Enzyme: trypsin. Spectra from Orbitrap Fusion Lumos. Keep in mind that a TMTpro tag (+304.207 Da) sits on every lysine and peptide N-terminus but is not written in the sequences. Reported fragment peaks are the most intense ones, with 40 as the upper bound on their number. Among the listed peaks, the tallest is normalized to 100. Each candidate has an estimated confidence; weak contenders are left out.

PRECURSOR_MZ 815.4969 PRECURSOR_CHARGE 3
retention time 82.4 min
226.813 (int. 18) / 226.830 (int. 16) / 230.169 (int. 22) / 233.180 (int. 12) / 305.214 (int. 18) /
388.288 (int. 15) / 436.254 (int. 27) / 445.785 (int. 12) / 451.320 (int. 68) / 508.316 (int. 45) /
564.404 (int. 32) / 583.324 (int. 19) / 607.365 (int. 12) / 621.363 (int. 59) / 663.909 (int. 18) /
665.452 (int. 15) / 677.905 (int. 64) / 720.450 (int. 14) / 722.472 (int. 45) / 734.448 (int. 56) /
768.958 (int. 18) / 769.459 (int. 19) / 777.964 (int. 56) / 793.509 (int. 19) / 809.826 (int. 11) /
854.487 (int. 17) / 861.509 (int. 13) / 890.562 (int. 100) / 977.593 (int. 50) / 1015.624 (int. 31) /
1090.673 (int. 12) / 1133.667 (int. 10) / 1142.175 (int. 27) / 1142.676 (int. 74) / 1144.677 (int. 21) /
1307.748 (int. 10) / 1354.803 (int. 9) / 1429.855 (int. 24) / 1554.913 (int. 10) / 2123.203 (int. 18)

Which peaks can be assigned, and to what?
y1 +K at 451.320 | y2 +L at 564.404 | y3 +T at 665.452 | y4 +G at 722.472 | y5 +A at 793.509 | y6 +P at 890.562 | y6^2+ at 445.785 | y7 +S at 977.593 | y8 +L at 1090.673 | y11 +PEL at 1429.855 | b1 +M at 436.254 | b2 +F at 583.324 | b3 +K at 1015.624 | b3^2+ at 508.316 | b5^2+ +PE at 621.363 | b6 +L at 1354.803 | b6^2+ at 677.905 | b7^2+ +L at 734.448 | b8 +S at 1554.913 | b8^2+ at 777.964 | b8-18^2+ at 768.958 | parent-17^3+ at 809.826 | tag ion at 305.214 | b8-18^2+ isotope at 769.459

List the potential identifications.
1. MFKPELLSPAGTLK (confidence 0.99)

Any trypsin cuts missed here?
Missed cleavages: none.

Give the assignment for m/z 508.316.
m/z 508.316 is b3^2+: the first 3 residues (MFK), charge 2+.

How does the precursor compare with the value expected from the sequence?
Compared with the calculated m/z (815.4971), the error amounts to -0.2 ppm.